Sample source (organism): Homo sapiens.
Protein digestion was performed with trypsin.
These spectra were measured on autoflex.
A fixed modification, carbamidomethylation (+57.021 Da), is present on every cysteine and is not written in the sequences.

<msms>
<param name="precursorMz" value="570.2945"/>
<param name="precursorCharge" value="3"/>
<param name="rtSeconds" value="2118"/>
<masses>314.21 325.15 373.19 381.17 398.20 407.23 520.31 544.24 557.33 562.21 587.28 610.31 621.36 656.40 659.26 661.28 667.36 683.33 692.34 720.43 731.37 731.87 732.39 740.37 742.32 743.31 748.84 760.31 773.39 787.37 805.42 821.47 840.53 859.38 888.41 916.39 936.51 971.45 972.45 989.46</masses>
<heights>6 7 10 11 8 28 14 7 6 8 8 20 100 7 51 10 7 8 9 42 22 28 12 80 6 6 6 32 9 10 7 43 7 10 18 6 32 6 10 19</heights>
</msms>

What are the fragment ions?
314.21 = internal VTL | 381.17 = internal PPEG | 407.23 = y3 | 520.31 = y4 | 562.21 = internal PEGYD | 610.31 = b6 | 621.36 = y5 | 659.26 = internal PPEGYD | 683.33 = y12-NH3(2+) | 720.43 = y6 | 731.37 = y13-H2O(2+) | 731.87 = y13-H2O(2+) iso1 | 740.37 = y13(2+) | 821.47 = y7 | 888.41 = b8 | 936.51 = y8 | 971.45 = b9-H2O | 989.46 = b9

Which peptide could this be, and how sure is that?
TKPPEGYDTVTLYPK, probability 0.99

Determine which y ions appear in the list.
y3, y4, y5, y6, y7, y8 and y13.